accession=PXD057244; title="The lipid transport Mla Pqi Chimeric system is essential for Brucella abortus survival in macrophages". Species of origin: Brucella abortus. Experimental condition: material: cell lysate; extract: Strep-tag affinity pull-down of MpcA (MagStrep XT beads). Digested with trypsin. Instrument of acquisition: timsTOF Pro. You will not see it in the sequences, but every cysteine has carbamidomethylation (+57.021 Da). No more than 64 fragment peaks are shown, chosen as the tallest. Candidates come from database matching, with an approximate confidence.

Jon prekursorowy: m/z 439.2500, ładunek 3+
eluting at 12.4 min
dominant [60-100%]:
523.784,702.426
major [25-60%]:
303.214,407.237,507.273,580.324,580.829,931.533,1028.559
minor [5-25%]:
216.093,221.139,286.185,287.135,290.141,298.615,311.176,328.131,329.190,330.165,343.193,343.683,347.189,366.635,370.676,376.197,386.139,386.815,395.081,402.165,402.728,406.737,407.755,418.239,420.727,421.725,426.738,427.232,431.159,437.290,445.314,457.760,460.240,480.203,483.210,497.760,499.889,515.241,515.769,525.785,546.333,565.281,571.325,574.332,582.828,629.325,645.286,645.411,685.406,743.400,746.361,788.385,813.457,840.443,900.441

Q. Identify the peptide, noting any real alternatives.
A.
1) GVLDTQGVKN(deam)RK [99%]

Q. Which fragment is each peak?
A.
y(2)	303.214
y(3)	418.239
y(4)	546.333
y(5)	645.411
y(6)	702.426
y(8)	931.533
y(9)²⁺	523.784
y(10)²⁺	580.324
b(10)²⁺	507.273
y(2)-NH3	286.185
y(6)-NH3	685.406
y(7)-NH3	813.457
y(7)-NH3²⁺	407.237
y(8)-NH3²⁺	457.760
y(9)-H2O	1028.559
y(10)-H2O²⁺	571.325
internal TQG	287.135
internal LDT	330.165
internal DTQG	402.165
y(10)²⁺ iso1	580.829

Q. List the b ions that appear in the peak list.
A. b10.